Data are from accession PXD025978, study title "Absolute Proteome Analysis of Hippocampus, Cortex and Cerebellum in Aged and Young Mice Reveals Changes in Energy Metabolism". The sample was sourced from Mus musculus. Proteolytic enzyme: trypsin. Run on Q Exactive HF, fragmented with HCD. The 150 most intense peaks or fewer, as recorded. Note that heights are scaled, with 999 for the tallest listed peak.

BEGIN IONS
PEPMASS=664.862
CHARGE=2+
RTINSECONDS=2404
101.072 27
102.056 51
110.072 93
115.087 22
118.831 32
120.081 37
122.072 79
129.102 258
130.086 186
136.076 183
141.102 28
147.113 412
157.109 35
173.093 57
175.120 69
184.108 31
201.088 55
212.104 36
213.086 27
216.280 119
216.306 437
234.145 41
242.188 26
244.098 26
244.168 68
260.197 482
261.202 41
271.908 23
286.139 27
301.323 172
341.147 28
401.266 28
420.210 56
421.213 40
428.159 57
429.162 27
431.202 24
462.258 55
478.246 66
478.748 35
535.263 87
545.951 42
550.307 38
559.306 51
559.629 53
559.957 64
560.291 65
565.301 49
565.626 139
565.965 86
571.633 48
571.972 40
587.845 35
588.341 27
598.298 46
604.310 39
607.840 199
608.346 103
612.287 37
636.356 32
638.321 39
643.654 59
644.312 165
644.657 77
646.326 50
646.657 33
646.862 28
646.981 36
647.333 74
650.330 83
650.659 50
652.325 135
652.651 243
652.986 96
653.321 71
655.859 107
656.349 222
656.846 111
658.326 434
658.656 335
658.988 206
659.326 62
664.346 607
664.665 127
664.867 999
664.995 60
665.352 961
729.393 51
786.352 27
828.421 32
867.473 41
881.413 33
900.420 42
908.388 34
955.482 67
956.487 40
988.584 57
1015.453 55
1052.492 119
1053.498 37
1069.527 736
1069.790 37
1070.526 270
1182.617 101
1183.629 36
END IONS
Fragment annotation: y1+ = 147.113, y2+ = 260.197, y4+ = 462.258, y9+ = 988.584, y11++ = 607.840, b2+ = 212.104, b3+ = 341.147, b5+ = 598.298, b8+ = 867.473, b10+ = 1069.527, b10++ = 535.263, b11+ = 1182.617, y1-H2O+ = 129.102, y1-NH3+ = 130.086, y2-H2O+ = 242.188, y10-H2O++ = 550.307, b10-NH3+ = 1052.492, a2+ = 184.108, precursor-H2O++ = 655.859, precursor-NH3++ = 656.349, precursor++ = 664.867, imm E = 102.056, y2+ 13C = 261.202, y11++ 13C = 608.346, precursor-NH3++ 13C = 656.846, b10-NH3+ 13C = 1053.498, b10+ 13C = 1070.526, b11+ 13C = 1183.629
Interpretation: NPETRIGVSDIK (0.99)
Chemical formula: C56H97N17O20 | Intensity explained: 40% | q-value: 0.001 | Protein: Calcium/calmodulin-dependent protein kinase kinase 1 (Camkk1, Q8VBY2) | Neutral mass: 1327.709 Da | Residues whose order the peaks leave open: T4-R5, I6-V8, S9-D10